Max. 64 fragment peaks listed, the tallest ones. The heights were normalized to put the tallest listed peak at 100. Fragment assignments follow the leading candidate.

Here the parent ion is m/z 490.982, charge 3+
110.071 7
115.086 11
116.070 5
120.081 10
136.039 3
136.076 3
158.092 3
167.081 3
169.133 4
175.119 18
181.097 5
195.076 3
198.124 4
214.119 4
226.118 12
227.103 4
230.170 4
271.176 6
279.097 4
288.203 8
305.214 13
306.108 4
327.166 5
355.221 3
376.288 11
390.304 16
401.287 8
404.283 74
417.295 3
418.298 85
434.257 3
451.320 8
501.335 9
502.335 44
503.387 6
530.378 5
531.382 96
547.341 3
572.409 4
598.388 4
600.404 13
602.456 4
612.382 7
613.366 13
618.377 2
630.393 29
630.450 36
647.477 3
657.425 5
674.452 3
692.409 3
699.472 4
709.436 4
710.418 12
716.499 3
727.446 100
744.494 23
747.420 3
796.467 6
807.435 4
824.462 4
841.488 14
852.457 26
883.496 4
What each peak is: {"175.119": "y1 +R", "288.203": "y2 +L", "401.287": "y3 +I", "502.335": "y4 +T", "630.393": "y5 +Q", "727.446": "y6 +P", "841.488": "y7 +N", "418.298": "b1 +(+304.21)-I", "531.382": "b2 +I", "630.450": "b3 +V", "744.494": "b4 +N", "158.092": "y1-NH3", "271.176": "y2-NH3", "612.382": "y5-H2O", "613.366": "y5-NH3", "709.436": "y6-H2O", "710.418": "y6-NH3", "355.221": "y6-H2O²⁺", "824.462": "y7-NH3", "390.304": "a1", "503.387": "a2", "602.456": "a3", "716.499": "a4", "198.124": "int PQ-CO", "214.119": "int VN", "226.118": "int PQ", "327.166": "int PQT", "305.214": "tag ion"}
Best match: (+304.21)-IIVNPQTILR
Estimated probability: 0.99
Mods: a TMTpro tag on the N-terminus
Elemental formula: C61[13C]7H120N16[15N]2O17
Cleavages seen: 9 of 9
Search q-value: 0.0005
Organism: Rattus norvegicus
Neutral mass: 1469.924 Da

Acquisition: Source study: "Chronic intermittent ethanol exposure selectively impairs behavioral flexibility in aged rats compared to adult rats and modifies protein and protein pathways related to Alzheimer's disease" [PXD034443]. Derived from Rattus norvegicus. The sample: material: hippocampus; time: young adult (8 weeks old at start); tmt mix: ethanol gavage and water gavage rats; fraction: 19. For digestion, trypsin was used. The peptides were measured on Q Exactive HF.